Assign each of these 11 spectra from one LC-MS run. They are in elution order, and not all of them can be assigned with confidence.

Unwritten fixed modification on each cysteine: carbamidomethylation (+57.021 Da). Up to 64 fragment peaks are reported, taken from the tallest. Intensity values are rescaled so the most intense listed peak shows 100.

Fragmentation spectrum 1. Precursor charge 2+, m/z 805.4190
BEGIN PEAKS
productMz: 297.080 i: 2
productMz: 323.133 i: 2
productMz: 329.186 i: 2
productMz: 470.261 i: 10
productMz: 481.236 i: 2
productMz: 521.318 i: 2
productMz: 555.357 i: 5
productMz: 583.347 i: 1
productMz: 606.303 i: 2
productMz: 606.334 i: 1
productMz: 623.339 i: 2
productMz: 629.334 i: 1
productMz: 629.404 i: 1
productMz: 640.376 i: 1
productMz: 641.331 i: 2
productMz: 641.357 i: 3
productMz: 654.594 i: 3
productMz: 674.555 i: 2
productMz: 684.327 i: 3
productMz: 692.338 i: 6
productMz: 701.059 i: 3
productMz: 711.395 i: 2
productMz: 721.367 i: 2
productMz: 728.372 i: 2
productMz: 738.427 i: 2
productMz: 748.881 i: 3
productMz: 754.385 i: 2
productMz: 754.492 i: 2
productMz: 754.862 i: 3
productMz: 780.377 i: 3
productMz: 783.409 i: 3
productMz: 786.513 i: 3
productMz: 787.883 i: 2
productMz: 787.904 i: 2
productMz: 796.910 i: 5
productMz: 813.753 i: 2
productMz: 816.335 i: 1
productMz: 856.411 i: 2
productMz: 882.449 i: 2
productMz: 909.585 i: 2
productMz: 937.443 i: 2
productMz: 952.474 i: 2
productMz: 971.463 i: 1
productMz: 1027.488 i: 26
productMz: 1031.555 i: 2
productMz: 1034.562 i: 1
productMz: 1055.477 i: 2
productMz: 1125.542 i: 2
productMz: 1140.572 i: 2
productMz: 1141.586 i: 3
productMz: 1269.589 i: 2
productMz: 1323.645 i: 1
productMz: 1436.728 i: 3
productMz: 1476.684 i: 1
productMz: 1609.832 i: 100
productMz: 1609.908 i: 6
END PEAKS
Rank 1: no confident match

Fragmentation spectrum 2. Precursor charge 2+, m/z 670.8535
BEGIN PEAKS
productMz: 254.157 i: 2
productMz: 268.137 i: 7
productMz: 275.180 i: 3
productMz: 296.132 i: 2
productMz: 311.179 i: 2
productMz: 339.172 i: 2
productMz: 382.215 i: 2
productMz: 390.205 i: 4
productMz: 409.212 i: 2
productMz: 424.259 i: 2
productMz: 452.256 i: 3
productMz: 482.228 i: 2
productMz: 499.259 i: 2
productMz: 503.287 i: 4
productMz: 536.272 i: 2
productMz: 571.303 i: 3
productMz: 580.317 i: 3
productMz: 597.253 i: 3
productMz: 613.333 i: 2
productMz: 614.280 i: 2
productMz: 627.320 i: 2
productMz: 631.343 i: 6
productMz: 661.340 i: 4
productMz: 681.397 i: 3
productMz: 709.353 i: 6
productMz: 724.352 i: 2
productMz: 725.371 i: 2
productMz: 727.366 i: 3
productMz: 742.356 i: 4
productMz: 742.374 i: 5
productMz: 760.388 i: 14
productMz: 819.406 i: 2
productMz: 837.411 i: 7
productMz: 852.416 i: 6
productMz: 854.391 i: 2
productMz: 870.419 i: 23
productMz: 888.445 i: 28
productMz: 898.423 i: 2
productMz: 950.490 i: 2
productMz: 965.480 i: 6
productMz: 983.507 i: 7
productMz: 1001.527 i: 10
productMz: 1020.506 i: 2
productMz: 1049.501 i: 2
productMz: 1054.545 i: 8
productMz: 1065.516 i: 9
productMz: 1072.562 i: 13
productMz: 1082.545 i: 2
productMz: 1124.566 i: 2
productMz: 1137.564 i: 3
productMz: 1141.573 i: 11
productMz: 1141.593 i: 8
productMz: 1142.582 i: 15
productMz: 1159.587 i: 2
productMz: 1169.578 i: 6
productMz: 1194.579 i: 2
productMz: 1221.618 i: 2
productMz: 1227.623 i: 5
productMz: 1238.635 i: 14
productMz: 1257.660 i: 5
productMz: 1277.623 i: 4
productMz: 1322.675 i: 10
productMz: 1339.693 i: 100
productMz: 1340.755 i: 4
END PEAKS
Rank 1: none found

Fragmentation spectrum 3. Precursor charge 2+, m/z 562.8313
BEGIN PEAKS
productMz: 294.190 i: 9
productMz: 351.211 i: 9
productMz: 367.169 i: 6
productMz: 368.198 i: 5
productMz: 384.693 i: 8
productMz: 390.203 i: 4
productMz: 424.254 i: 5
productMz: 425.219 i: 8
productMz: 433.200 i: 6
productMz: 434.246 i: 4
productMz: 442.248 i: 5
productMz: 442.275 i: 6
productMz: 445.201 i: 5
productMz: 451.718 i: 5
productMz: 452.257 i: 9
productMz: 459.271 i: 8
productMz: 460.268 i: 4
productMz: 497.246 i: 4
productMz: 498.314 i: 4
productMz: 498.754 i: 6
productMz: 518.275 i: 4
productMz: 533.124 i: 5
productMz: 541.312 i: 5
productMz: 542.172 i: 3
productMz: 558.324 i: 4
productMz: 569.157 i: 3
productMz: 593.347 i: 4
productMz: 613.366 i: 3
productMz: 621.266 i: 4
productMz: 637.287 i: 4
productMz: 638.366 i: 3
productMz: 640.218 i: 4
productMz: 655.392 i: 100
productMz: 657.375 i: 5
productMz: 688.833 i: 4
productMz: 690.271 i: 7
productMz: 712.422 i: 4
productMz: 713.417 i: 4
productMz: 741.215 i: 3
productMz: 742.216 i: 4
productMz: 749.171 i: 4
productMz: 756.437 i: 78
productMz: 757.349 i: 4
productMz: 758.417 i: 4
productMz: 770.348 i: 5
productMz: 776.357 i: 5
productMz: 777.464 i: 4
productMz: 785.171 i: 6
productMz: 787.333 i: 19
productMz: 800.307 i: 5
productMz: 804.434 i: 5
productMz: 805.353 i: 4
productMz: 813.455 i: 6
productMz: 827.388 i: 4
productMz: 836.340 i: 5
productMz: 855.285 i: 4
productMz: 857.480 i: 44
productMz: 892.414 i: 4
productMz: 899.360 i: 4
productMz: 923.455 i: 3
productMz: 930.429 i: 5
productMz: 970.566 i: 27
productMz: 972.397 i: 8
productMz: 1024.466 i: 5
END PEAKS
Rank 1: GPLTTPVGGGIR
Probability correct: 90%
Could also be: -
Calculated mass: 1123.6350 Da
Bonds covered: 5 of 11
Residues the ladder does not order: G1-P2, P6-V7, G8-R12
Assignments:
- y5, 459.271
- y7 +PV, 655.392
- y8 +T, 756.437
- y9 +T, 857.480
- y10 +L, 970.566
- y5-NH3, 442.248
- y6-NH3, 541.312
- y7-NH3, 638.366
- b5-H2O, 452.257

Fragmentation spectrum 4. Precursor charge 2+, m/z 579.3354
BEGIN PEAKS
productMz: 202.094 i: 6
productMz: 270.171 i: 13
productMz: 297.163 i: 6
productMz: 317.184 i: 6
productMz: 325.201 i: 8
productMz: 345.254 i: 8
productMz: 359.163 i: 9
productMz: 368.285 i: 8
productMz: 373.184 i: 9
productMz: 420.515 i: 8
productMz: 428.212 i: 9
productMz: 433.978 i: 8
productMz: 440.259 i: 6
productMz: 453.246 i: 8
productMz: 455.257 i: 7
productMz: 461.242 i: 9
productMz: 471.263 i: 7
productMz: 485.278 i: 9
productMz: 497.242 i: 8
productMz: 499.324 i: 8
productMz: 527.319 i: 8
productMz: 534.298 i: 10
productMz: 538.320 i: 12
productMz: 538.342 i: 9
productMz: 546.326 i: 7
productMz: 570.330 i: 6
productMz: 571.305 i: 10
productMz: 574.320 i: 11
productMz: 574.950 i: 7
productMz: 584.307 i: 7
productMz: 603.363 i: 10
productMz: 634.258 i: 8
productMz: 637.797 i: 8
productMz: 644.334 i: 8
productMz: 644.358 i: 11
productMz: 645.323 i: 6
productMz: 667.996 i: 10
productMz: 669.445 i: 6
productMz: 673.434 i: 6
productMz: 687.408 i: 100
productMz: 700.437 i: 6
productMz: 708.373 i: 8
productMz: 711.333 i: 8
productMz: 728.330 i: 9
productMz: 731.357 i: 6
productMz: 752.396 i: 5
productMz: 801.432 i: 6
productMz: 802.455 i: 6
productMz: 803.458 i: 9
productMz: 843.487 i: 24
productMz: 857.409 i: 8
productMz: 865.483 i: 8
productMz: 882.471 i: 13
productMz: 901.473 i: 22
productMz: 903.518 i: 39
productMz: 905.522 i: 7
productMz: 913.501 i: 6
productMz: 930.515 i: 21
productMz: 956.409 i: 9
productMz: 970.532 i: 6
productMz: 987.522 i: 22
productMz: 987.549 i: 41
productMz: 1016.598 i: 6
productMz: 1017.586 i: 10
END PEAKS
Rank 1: GLGSGVIIDAQK
Probability correct: 90%
Could also be: -
Calculated mass: 1156.6452 Da
Bonds covered: 6 of 11
Residues the ladder does not order: G1-L2, G5-V6, D9-K12
Assignments:
- y4, 461.242
- y5 +I, 574.320
- y6 +I, 687.408
- y8 +GV, 843.487
- y9 +S, 930.515
- y10 +G, 987.549
- b6, 471.263
- y9-NH3, 913.501
- y10-NH3, 970.532
- y10-H2O++, 485.278
- b6-H2O, 453.246
- b10-H2O, 865.483
- parent-H2O++, 570.330
- internal IDAQ, 428.212

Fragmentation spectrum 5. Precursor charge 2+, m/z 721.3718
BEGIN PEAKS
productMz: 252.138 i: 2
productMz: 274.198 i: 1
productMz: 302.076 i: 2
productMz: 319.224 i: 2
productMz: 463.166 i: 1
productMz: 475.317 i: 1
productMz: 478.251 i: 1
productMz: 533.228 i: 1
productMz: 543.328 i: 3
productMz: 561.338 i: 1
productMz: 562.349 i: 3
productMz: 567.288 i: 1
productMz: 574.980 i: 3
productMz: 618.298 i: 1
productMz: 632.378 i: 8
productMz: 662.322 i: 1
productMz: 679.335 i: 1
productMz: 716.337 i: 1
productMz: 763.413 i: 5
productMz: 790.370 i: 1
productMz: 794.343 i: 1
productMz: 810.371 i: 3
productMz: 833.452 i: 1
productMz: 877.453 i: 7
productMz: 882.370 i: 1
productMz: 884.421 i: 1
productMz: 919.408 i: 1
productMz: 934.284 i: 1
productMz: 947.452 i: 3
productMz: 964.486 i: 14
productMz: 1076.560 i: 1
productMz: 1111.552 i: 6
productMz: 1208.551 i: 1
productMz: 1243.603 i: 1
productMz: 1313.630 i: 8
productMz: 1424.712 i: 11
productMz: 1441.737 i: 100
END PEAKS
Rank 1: KAMFSNMASSLVR
Probability correct: 99%
Could also be: -
Calculated mass: 1440.7217 Da
Bonds covered: 7 of 12
Residues the ladder does not order: A2-M3, S9-R13
Assignments:
- y5, 561.338
- y6 +A, 632.378
- y7 +M, 763.413
- y8 +N, 877.453
- y9 +S, 964.486
- y10 +F, 1111.552
- y12 +AM, 1313.630
- b4, 478.251
- b6 +SN, 679.335
- b7 +M, 810.371
- y5-H2O, 543.328
- y9-NH3, 947.452
- parent, 1441.737

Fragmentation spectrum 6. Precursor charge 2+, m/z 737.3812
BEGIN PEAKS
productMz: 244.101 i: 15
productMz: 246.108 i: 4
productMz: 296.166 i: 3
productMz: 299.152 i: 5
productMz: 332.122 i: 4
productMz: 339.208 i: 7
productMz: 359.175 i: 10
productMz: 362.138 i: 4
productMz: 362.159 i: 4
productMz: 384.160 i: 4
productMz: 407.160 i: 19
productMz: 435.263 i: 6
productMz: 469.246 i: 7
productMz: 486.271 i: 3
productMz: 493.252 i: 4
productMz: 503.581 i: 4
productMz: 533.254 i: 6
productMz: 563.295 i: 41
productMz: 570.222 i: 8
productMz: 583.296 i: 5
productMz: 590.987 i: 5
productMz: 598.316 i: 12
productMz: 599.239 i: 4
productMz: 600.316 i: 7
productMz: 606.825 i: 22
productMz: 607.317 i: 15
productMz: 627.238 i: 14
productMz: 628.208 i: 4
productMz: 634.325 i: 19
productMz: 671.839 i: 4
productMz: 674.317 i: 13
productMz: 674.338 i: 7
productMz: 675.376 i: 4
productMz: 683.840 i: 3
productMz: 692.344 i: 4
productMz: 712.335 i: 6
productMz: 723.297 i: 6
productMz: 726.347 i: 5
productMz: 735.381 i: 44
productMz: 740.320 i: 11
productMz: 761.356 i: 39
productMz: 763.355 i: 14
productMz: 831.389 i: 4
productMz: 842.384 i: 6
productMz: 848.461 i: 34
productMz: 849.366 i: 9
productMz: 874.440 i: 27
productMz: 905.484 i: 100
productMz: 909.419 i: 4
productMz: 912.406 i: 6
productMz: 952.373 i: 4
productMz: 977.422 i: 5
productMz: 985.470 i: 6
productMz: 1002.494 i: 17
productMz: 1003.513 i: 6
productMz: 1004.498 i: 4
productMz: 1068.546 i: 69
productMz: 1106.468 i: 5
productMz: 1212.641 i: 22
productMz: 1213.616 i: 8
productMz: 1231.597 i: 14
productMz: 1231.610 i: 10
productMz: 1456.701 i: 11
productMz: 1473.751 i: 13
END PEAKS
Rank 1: NFPIQLSGGEQQR
Probability correct: 95%
Could also be: -
Calculated mass: 1472.7372 Da
Bonds covered: 6 of 12
Residues the ladder does not order: N1-F2, G8-R13
Assignments:
- y6, 674.317
- y7 +S, 761.356
- y8 +L, 874.440
- y9 +Q, 1002.494
- y11 +PI, 1212.641
- y11++, 606.825
- b3 +NFP, 359.175
- b5 +IQ, 600.316
- y9-NH3, 985.470
- y11-NH3++, 598.316
- y12-NH3++, 671.839
- b5-NH3, 583.296
- parent, 1473.751
- internal FPIQ, 486.271

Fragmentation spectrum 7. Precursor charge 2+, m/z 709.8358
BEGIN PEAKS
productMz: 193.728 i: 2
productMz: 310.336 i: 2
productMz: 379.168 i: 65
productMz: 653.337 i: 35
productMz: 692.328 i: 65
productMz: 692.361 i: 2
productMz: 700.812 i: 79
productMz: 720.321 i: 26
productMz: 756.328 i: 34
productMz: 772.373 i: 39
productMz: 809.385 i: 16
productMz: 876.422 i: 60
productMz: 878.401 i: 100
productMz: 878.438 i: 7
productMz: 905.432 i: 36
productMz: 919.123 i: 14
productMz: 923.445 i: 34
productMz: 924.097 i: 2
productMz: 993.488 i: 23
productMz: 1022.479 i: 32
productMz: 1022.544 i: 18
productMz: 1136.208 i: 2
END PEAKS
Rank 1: not identified

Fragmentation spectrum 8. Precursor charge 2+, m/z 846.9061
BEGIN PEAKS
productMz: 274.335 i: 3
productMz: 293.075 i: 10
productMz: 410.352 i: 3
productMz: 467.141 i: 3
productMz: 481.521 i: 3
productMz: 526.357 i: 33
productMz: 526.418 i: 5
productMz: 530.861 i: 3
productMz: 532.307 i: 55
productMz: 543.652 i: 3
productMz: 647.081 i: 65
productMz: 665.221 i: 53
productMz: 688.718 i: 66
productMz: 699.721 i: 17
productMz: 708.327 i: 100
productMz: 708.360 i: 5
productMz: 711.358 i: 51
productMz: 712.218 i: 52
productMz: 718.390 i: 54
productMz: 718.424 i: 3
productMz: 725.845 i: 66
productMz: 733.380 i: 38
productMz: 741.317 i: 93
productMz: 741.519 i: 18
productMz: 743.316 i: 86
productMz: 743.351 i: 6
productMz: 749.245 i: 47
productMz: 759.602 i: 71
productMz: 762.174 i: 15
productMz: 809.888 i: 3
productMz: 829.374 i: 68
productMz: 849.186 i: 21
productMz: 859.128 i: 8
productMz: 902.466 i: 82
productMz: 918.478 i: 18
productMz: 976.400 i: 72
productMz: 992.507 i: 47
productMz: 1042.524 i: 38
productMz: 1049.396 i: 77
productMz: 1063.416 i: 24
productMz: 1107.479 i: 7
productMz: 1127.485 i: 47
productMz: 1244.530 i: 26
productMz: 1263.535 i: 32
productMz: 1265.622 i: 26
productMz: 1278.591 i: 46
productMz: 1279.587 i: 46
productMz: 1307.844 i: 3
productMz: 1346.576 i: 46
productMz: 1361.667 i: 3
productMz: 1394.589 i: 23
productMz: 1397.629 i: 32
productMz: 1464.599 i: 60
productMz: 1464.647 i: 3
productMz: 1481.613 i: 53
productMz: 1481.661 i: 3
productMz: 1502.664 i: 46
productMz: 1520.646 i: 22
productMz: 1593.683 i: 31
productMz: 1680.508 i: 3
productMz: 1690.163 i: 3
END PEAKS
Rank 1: no reliable match

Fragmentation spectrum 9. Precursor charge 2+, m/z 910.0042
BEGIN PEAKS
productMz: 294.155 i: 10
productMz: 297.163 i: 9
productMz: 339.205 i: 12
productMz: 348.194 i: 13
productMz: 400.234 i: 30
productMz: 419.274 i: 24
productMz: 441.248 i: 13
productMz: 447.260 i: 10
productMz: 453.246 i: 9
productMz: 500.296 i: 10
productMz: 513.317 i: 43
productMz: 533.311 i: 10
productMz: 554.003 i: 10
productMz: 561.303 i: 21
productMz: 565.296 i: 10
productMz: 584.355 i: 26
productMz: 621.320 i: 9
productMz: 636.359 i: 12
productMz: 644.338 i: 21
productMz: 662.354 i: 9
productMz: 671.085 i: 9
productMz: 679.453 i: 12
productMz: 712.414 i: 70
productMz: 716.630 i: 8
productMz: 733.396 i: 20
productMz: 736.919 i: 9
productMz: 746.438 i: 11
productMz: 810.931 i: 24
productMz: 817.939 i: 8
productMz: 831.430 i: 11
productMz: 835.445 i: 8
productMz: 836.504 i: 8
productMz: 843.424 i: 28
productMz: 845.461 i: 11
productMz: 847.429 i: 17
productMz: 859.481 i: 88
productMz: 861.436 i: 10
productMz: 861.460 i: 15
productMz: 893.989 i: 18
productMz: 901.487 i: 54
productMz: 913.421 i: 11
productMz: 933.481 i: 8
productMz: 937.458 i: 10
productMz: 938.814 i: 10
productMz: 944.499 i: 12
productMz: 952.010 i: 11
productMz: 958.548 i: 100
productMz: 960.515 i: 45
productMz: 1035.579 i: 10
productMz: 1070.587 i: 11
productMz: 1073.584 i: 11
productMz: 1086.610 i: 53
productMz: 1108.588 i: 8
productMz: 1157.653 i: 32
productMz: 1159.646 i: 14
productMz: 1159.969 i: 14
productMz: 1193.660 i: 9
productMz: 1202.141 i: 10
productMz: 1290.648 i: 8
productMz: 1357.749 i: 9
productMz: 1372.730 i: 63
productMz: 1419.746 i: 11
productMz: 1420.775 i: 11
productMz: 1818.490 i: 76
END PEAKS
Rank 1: IAYVNTAQVFQALPQR
Probability correct: 99%
Could also be: -
Calculated mass: 1817.9788 Da
Bonds covered: 12 of 15
Residues the ladder does not order: I1-A2, P14-R16
Assignments:
- y3 +PQR, 400.234
- y4 +L, 513.317
- y5 +A, 584.355
- y6 +Q, 712.414
- y7 +F, 859.481
- y8 +V, 958.548
- y9 +Q, 1086.610
- y10 +A, 1157.653
- y12 +NT, 1372.730
- y14++ +YV, 817.939
- b3 +IAY, 348.194
- b4 +V, 447.260
- b5 +N, 561.303
- b6 +T, 662.354
- b7 +A, 733.396
- b8 +Q, 861.436
- b9 +V, 960.515
- b13, 1419.746
- b6-H2O, 644.338
- b8-H2O, 843.424
- a5, 533.311
- parent-NH3++, 901.487
- internal LPQ, 339.205

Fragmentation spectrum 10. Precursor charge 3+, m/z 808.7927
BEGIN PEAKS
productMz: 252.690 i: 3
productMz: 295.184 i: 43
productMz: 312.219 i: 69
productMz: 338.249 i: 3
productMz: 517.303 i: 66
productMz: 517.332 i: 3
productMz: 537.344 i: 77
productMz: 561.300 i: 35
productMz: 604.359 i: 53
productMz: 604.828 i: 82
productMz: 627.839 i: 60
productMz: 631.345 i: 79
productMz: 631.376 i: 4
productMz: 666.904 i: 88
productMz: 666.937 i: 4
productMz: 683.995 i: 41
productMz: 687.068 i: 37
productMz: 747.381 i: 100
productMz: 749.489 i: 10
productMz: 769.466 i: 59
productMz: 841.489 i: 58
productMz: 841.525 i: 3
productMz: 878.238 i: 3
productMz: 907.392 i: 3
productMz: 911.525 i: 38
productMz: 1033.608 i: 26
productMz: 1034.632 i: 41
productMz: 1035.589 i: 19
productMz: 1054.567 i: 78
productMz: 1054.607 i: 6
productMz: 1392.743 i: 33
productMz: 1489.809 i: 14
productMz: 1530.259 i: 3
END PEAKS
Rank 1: none found

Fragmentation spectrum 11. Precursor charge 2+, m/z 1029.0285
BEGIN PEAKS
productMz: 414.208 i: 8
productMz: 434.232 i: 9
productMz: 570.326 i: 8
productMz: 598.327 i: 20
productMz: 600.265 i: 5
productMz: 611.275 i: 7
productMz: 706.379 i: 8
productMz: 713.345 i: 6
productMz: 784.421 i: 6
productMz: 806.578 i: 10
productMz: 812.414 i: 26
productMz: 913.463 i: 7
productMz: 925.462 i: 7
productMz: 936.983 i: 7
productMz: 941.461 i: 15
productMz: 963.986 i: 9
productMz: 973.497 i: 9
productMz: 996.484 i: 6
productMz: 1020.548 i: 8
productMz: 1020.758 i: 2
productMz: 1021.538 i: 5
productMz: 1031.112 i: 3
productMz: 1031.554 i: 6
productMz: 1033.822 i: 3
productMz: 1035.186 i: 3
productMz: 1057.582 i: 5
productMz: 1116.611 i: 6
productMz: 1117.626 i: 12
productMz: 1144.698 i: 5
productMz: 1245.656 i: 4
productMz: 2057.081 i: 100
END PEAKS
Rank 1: unassigned

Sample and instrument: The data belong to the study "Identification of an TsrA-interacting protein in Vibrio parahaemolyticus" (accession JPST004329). Sample conditions: organism: Vibrio parahaemolyticus; strain: RIMD2210633. Enzyme used for proteolysis: trypsin.